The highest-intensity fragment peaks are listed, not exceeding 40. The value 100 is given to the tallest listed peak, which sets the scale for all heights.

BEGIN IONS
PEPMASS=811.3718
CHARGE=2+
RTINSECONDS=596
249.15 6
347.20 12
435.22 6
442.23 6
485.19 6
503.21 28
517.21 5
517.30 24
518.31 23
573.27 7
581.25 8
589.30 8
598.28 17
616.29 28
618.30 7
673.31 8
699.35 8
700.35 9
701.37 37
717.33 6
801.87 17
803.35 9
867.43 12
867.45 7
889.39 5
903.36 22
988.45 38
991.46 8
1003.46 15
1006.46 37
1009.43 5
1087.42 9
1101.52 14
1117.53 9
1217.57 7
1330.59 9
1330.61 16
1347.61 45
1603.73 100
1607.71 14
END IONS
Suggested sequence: no reliable match
Measured neutral mass: 1620.729 Da

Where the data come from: Sample organism: Homo sapiens. Digestion enzyme: trypsin. Acquisition: CID on timsTOF Pro.